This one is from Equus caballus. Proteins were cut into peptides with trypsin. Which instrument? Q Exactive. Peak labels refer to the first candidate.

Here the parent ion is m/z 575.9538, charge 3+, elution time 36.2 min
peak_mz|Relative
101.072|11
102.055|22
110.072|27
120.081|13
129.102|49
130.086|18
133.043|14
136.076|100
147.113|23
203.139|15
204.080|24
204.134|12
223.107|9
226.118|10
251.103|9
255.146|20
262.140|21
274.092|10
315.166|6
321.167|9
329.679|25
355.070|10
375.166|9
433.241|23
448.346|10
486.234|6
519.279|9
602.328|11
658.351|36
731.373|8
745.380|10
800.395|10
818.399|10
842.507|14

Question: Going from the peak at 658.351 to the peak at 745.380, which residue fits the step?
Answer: Difference 87.029, in line with serine (S) (residue mass 87.032).

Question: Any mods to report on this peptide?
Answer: Negative.

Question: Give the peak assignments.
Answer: 136.076 = imm. Y; 129.102 = y1-H2O; 658.351 = y6; 329.679 = y6++; 433.241 = y4; 147.113 = y1; 102.055 = imm. E; 130.086 = y1-NH3; 204.134 = y2; 602.328 = b5; 101.072 = imm. Q; 745.380 = y7; 818.399 = b7; 800.395 = b7-H2O; 226.118 = internal PQ; 251.103 = internal SY; 321.167 = y6-NH3++; 375.166 = internal PYN; 223.107 = internal SY-CO; 731.373 = b6; 315.166 = y3-NH3; 486.234 = b4-NH3

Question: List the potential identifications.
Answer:
  KPYNVESYSPQTQGK, 99%

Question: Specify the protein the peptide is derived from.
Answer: Complement component C8 beta chain (C8B, A0A3Q2LBD1), residues 212 to 226.

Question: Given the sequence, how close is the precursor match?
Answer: With a calculated m/z of 575.9529, the error comes to +1.5 ppm.